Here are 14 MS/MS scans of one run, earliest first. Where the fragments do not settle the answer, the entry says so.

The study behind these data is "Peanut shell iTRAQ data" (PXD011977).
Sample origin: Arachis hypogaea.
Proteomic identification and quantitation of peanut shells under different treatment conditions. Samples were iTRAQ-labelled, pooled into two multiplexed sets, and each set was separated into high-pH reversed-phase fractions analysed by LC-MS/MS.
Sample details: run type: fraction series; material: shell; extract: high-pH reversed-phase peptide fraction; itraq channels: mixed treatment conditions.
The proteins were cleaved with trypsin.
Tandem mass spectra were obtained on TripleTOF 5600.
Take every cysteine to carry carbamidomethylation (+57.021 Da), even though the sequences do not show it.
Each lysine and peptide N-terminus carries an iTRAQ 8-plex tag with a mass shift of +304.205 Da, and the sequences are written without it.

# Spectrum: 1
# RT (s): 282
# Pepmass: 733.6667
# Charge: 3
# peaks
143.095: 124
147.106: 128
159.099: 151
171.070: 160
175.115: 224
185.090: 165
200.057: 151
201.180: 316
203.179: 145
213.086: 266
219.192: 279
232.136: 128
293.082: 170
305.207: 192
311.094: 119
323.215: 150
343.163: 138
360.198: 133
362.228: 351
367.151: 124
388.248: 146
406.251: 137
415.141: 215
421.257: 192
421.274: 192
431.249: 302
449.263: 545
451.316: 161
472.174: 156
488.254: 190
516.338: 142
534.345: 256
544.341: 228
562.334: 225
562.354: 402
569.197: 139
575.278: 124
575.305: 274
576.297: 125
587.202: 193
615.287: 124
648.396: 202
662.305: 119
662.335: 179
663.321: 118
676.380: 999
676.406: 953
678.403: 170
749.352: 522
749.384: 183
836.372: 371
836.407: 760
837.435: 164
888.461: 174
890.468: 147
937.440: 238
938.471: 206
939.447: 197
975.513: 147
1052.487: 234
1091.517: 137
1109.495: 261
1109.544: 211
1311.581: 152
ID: GSINPDSDGN[Deamidated]TSSSSQQGR, 70% / GSINPDSDGNTSSSSQQGR isolated at M+1, 20%
A deamidated peptide is hard to tell from a heavier isotope of the unmodified one.
Neutral mass: 2197.978 Da
Interpreted peaks (best match):
232.14 → y2
360.20 → y3
362.23 → b1
421.27 → a2
431.25 → b2-H2O
449.26 → b2
488.25 → y4
534.35 → a3
544.34 → b3-H2O
562.35 → b3
648.40 → a4
676.41 → b4
749.35 → y7
836.37 → y8
888.46 → b6
937.44 → y9
975.51 → b7
1109.50 → y11

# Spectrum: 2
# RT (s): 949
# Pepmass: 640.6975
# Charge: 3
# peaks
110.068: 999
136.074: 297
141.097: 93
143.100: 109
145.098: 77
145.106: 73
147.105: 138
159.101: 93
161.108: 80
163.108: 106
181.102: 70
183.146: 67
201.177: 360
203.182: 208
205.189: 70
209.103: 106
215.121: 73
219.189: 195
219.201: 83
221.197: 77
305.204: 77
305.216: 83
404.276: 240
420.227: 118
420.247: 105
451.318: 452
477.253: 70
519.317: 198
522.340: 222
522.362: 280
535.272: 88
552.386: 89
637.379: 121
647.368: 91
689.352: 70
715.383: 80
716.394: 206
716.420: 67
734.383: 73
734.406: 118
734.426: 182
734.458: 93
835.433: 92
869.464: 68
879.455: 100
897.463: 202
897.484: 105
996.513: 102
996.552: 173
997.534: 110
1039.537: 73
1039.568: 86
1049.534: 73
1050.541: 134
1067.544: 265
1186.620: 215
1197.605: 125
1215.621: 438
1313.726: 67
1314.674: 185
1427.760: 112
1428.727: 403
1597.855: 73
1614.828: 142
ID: VN[Deamidated]QSYVIATSTK, 95%
Modifications: deamidation on N2
Backbone bonds with an ion: 7 of 11
Neutral mass: 1919.071 Da
Interpreted peaks:
136.07 → imm(Y)
404.28 → b1
451.32 → y1
519.32 → b2
637.38 → y9 2+
647.37 → b3
716.39 → b4-H2O
734.41 → b4
869.46 → a5
879.46 → b5-H2O
897.46 → b5
996.51 → b6

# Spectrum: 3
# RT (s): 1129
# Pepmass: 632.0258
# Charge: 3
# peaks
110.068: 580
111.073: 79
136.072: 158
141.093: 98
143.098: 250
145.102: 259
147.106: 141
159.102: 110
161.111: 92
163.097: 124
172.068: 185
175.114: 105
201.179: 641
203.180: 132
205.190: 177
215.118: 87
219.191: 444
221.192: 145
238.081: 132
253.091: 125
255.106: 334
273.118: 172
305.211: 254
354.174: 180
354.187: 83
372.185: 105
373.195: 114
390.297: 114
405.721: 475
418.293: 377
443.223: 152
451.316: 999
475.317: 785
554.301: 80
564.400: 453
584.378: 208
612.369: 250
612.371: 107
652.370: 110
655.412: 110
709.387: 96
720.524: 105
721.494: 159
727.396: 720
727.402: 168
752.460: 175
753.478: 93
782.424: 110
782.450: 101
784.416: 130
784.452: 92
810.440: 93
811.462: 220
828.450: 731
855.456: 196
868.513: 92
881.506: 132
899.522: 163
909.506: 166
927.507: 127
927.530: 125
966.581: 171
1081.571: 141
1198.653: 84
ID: LGHDTVVDGMIK isolated at M+1, 99%
Modifications: only the fixed ones
Backbone bonds with an ion: 8 of 11
Neutral mass: 1893.056 Da (M+1 peak)
Interpreted peaks:
305.21 → tag ion
390.30 → a1
405.72 → b5-H2O 2+
418.29 → b1
451.32 → y1
475.32 → b2
564.40 → y2
584.38 → a3
612.37 → b3
709.39 → b4-H2O
727.40 → b4
752.46 → y4
810.44 → b5-H2O
828.45 → b5
909.51 → b6-H2O

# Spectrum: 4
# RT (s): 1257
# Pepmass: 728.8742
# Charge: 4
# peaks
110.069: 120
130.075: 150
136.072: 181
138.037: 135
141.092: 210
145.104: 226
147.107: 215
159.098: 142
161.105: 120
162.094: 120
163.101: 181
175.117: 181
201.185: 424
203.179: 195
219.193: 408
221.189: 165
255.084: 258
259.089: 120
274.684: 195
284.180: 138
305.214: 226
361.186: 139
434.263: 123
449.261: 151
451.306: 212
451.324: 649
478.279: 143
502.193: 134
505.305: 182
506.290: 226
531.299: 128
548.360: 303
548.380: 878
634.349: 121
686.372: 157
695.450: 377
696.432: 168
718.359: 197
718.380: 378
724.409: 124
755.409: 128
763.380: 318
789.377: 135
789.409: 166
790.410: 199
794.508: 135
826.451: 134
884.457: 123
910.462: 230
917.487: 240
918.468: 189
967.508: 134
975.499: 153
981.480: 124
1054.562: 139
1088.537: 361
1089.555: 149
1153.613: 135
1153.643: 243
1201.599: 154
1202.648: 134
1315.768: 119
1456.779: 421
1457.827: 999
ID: GSGPDAQGNIGSDNQQSSLVFPK isolated at M+1, 60% / GSGPDAQGNIGSDN[Deamidated]QQSSLVFPK, 20%
A deamidated peptide is hard to tell from a heavier isotope of the unmodified one.
Neutral mass: 2911.468 Da (M+1 peak)
Interpreted peaks (best match):
274.68 → y2 2+
305.21 → tag ion
449.26 → b2
451.32 → y1
506.29 → b3
548.38 → y2
695.45 → y3
718.36 → b5
789.41 → b6
790.41 → b6 isotope
794.51 → y4
1088.54 → b9
1201.60 → b10

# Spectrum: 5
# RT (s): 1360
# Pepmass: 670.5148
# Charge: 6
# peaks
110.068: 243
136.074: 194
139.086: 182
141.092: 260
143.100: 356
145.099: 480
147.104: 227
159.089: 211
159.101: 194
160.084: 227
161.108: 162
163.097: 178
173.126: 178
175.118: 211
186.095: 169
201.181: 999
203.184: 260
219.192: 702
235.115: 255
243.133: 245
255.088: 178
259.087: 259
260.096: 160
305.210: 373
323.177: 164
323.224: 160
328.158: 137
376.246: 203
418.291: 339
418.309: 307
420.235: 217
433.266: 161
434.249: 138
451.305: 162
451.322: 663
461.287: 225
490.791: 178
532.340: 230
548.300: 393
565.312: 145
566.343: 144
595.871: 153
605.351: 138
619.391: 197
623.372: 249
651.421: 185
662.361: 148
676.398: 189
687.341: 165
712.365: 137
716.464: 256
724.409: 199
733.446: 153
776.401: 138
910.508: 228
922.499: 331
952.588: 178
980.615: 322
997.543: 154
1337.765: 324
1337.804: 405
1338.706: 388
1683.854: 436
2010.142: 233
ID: AGDKPLSGSGNGSGSIELVPHN[Deamidated]TVHSWTGDK, 40% / AGDKPLSGSGN[Deamidated]GSGSIELVPHNTVHSWTGDK, 40% / AGDKPLSGSGNGSGSIELVPHNTVHSWTGDK isolated at M+1, 10%
A deamidated peptide is hard to tell from a heavier isotope of the unmodified one.
Neutral mass: 4017.045 Da
Interpreted peaks (best match):
376.25 → b1
433.27 → b2
451.32 → y1
548.30 → b3
566.34 → y2
595.87 → b6 2+
605.35 → y3-H2O
623.37 → y3
724.41 → y4
910.51 → y5
980.62 → b4
997.54 → y6
1683.85 → y12

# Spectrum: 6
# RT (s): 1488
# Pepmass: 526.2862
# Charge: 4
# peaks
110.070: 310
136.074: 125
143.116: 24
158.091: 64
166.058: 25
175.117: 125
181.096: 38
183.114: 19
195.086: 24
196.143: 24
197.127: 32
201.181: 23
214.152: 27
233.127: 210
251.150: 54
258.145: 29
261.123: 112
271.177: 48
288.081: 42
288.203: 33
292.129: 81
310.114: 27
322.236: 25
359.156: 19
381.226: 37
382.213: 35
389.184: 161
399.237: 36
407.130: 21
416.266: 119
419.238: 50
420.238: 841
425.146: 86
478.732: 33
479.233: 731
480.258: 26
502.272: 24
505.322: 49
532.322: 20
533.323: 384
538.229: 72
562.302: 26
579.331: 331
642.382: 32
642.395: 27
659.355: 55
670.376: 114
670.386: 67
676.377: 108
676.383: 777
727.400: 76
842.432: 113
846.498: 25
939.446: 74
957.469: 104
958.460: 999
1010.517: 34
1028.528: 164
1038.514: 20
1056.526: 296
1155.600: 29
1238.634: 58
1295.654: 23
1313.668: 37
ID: DIHGN[Deamidated]DVVTGIPYQIR, 99%
Modifications: deamidation on N5
Backbone bonds with an ion: 15 of 15
Neutral mass: 2101.116 Da
Interpreted peaks:
110.07 → imm(H)
136.07 → imm(Y)
158.09 → y1-NH3
175.12 → y1
195.09 → int. HG
233.13 → int. PY-CO
251.15 → int. IH
258.15 → int. VTG
261.12 → int. PY
271.18 → y2-NH3
288.08 → int. GN[Deamidated]D
288.20 → y2
292.13 → int. YQ
310.11 → int. HGN[Deamidated]
389.18 → int. PYQ
399.24 → y3-NH3
416.27 → y3
420.24 → b1
479.23 → b6 2+
505.32 → a2
533.32 → b2
562.30 → y4-NH3
579.33 → y4
642.38 → a3
659.36 → y5-NH3
670.39 → b3
676.38 → y5
727.40 → b4
842.43 → b5
846.50 → y7
939.45 → b6-H2O
957.47 → b6
1028.53 → a7
1038.51 → b7-H2O
1056.53 → b7
1155.60 → b8
1238.63 → b9-H2O
1295.65 → b10-H2O
1313.67 → b10

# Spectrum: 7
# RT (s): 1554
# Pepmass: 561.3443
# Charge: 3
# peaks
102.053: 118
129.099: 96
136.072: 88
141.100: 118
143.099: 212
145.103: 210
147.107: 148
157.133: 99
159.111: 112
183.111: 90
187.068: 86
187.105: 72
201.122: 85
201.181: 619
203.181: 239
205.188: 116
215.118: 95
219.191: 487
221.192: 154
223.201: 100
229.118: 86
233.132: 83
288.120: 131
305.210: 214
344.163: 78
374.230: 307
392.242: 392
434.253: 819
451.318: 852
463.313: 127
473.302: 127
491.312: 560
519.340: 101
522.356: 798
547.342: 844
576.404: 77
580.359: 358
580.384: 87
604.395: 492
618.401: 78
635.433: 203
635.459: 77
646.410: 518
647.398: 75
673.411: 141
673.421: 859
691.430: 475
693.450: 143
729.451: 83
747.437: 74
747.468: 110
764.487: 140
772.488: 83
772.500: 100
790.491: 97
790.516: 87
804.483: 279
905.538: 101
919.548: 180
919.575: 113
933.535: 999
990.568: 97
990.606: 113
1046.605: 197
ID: ELVTGELIAK isolated at M+1, 99%
Modifications: only the fixed ones
Backbone bonds with an ion: 9 of 9
Neutral mass: 1681.011 Da (M+1 peak)
Interpreted peaks:
288.12 → int. TGE
434.25 → b1
451.32 → y1
519.34 → a2
522.36 → y2
547.34 → b2
618.40 → a3
635.43 → y3
646.41 → b3
729.45 → b4-H2O
747.47 → b4
804.48 → b5
933.54 → b6
1046.61 → b7

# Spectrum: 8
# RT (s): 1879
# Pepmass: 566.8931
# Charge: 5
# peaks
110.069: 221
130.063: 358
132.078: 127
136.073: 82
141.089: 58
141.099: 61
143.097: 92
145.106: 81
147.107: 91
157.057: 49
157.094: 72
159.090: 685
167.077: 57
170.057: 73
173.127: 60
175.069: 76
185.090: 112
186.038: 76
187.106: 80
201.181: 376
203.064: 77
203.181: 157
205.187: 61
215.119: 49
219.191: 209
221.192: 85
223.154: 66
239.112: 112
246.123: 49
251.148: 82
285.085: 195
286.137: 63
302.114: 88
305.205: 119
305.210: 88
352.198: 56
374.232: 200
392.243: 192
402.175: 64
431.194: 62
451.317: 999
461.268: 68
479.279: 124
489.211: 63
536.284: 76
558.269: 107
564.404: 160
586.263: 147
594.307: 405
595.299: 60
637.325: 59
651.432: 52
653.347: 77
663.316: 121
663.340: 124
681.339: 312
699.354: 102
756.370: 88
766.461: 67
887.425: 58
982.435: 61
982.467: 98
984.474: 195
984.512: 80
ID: SSN[Deamidated]SWDPSYTHIGIDVN[Deamidated]SIK, 65% / SSN[Deamidated]SWDPSYTHIGIDVNSIK isolated at M+1, 25%
A deamidated peptide is hard to tell from a heavier isotope of the unmodified one.
Neutral mass: 2829.429 Da
Interpreted peaks (best match):
110.07 → imm(H)
159.09 → imm(W)
223.15 → int. HI-CO
239.11 → int. TH
251.15 → int. HI
286.14 → int. GID
302.11 → int. WD
305.21 → tag ion
352.20 → int. THI
392.24 → b1
402.18 → int. YTH
451.32 → y1
461.27 → b2-H2O
479.28 → b2
489.21 → int. SYTH
564.40 → y2
586.26 → int. PSYTH
594.31 → b3
651.43 → y3
663.32 → b4-H2O
681.34 → b4
766.46 → y4
982.44 → b6

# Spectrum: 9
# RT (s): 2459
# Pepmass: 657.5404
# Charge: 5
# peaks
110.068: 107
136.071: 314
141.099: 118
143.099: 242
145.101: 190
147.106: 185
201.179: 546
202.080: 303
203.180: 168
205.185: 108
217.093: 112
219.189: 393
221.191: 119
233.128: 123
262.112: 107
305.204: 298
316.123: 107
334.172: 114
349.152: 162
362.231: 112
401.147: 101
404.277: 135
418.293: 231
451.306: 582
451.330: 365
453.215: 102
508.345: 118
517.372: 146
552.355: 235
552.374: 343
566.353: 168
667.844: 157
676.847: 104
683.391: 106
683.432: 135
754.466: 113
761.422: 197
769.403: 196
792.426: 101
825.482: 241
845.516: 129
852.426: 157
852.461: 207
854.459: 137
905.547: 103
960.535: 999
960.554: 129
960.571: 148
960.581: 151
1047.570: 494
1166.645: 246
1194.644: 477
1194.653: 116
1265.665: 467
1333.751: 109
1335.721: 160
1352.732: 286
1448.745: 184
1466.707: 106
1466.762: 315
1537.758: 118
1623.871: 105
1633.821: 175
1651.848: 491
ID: SRPTVN[Deamidated]SFASNANVFNSNFVAAMTK, 85%
Modifications: deamidation on N6
Backbone bonds with an ion: 11 of 24
Neutral mass: 3282.666 Da
Interpreted peaks:
349.15 → int. FNS
552.37 → y2
667.84 → b10-H2O 2+
676.85 → b10 2+
769.40 → b12 2+
825.48 → y5
845.52 → b5
960.54 → b6
1047.57 → b7
1166.65 → a8
1194.64 → b8
1265.67 → b9
1352.73 → b10
1448.75 → b11-H2O
1466.76 → b11
1633.82 → b13-H2O
1651.85 → b13

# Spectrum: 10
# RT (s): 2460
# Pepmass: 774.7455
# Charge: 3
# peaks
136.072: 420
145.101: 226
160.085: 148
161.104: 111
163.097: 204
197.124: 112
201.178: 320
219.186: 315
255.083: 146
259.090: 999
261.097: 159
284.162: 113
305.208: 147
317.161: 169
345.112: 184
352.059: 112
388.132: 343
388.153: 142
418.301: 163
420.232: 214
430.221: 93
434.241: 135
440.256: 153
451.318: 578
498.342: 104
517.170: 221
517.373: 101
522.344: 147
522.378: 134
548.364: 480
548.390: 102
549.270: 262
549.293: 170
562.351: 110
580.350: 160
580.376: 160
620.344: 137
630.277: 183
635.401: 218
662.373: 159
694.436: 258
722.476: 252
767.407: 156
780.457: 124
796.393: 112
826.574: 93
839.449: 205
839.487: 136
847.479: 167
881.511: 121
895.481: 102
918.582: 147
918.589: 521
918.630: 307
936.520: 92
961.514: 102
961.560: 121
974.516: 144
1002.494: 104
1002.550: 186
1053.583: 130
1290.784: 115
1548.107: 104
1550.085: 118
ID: unidentified
Neutral mass: 2321.215 Da

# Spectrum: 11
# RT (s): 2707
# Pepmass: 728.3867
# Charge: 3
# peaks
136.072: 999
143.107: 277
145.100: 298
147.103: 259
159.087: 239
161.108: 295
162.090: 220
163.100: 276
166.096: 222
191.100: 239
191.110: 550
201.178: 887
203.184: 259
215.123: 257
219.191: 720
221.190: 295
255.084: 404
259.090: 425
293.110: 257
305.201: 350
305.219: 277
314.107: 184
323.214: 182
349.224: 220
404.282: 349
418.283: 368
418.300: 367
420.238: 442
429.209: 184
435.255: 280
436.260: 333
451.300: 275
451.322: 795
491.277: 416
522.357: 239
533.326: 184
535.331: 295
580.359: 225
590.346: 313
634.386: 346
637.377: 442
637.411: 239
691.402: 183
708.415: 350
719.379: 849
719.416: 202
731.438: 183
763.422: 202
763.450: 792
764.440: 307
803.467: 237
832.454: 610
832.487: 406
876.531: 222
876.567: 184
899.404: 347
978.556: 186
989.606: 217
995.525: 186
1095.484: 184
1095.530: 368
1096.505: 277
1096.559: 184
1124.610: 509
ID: DAVELYEFAMAGEK isolated at M+2, 99%
Modifications: only the fixed ones
Backbone bonds with an ion: 10 of 13
Neutral mass: 2182.138 Da (M+2 peak)
Interpreted peaks:
420.24 → b1
451.32 → y1
491.28 → b2
580.36 → y2
590.35 → b3
637.38 → y3
691.40 → y4-NH3
708.42 → y4
719.38 → b4
832.49 → b5
995.53 → b6

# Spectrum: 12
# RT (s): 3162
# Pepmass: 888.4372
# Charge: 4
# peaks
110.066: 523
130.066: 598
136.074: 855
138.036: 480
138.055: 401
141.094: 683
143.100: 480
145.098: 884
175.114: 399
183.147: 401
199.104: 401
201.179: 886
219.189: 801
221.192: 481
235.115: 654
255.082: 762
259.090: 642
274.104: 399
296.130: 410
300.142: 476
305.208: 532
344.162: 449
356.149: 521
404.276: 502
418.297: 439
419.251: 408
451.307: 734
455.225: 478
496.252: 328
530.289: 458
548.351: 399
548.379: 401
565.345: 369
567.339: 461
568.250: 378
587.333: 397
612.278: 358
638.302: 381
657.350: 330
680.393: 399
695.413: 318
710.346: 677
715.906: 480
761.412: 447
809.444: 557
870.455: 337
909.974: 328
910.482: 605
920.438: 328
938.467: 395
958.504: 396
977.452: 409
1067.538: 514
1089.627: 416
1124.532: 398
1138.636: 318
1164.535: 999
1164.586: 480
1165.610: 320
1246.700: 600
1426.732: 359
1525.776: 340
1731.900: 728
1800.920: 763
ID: TDSRPSIANLAGEN[Deamidated]SIIDNLPEEVVAN[Deamidated]SYR, 35%
Neutral mass: 3549.720 Da
Interpreted peaks:
136.07 → imm(Y)
680.39 → b10 2+
710.35 → y6
715.91 → b11 2+
909.97 → b15 2+
910.48 → y16 2+
920.44 → y8-H2O
938.47 → y8
1164.54 → y10
1246.70 → b9
1731.90 → b14
1800.92 → b15-H2O

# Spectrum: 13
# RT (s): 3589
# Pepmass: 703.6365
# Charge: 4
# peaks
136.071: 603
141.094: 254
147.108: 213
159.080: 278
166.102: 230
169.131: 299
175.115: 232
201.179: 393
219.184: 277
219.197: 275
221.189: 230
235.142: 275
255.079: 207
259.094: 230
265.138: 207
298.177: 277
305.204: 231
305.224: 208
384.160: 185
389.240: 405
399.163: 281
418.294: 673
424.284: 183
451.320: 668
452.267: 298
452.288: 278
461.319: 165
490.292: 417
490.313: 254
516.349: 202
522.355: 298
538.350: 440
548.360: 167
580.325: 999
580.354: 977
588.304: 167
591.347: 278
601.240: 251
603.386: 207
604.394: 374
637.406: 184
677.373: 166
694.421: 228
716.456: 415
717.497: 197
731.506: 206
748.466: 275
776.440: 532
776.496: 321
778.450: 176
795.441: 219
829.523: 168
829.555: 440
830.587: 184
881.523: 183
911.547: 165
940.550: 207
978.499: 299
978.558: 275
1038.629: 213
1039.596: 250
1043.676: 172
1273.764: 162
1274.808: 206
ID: FQPVYVEPSSVDDTILILTTLR isolated at M+1, 80%
Neutral mass: 2810.517 Da (M+1 peak)
Interpreted peaks:
424.28 → a1
452.29 → b1
490.29 → y4
522.36 → y9 2+
580.35 → b2
603.39 → y5
604.39 → y5 isotope
716.46 → y6
829.56 → y7
1043.68 → y9
1273.76 → y11

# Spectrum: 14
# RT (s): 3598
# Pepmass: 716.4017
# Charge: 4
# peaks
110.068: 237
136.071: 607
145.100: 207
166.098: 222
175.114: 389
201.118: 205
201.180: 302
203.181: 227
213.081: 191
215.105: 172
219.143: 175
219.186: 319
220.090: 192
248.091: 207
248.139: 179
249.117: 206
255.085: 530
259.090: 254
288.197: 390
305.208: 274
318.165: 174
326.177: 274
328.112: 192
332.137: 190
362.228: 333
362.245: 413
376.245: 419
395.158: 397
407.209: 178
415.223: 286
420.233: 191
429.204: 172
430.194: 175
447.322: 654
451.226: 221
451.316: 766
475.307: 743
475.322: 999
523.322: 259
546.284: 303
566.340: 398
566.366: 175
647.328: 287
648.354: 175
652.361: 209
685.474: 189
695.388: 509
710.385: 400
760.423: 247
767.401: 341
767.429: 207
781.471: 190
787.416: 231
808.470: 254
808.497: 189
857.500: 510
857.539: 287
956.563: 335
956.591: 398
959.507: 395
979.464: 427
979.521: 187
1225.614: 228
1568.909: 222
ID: GLPIN[Deamidated]GVFVTFTGLGLYLEDK, 85%
Modifications: deamidation on N5
Backbone bonds with an ion: 8 of 20
Neutral mass: 2861.578 Da
Interpreted peaks:
362.23 → b1
447.32 → a2
451.32 → y1
475.32 → b2
566.34 → y2
695.39 → y3
808.47 → y4
857.50 → b6
956.56 → b7